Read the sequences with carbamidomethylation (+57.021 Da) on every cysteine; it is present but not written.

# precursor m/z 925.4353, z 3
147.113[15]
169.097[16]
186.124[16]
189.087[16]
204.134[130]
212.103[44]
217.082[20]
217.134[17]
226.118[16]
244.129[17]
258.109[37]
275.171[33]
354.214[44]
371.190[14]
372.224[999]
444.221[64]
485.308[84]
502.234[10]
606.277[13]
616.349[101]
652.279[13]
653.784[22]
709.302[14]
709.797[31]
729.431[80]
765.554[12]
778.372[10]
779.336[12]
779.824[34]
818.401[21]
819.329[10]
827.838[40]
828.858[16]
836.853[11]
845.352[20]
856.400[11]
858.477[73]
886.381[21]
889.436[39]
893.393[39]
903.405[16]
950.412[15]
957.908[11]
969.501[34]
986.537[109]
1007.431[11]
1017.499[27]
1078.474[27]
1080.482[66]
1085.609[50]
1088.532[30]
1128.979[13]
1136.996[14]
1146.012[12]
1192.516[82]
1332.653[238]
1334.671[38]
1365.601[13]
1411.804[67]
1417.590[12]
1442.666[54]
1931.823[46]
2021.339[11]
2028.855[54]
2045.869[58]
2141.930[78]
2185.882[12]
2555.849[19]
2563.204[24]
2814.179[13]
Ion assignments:
147.113 y1
204.134 y2
275.171 y3
372.224 y4
485.308 y5
616.349 y6
729.431 y7
858.477 y8
986.537 y9
1085.609 y10
2563.204 y25
212.103 b3
778.372 b8
893.393 b9
1007.431 b10
1078.474 b11
1192.516 b12
653.784 b14(2+)
1417.590 b15
709.302 b15(2+)
845.352 b18(2+)
2045.869 b21
186.124 y2-18
354.214 y4-18
969.501 y9-17
886.381 b19-17(2+)
950.412 b20-17(2+)
2028.855 b21-17
2141.930 b22-17
1136.996 b23-17(2+)
169.097 int. PA
226.118 int. PAG
258.109 int. QE
371.190 int. QEI
502.234 int. QEIM
Suggested sequence: GGPPGQFHDNANGGQ[Ammonia-loss]NGTVQEIMIPAGK
Estimated probability: 70%
Alternative assignments: another sequence or form (30%)
Precursor neutral mass: 2773.284 Da

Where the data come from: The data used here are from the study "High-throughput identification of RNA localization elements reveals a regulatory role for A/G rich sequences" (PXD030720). This sample is of Mus musculus origin. Sample details: material: RNA pull-down eluate from differentiated neuronal cell lysate; extract: desthiobiotinylated RNA affinity purification. Digestion protease: trypsin. Mass spectrometer: Q Exactive HF. Peaks come from MaxQuant's processed lists, in which most multiply charged fragments are given as 1+.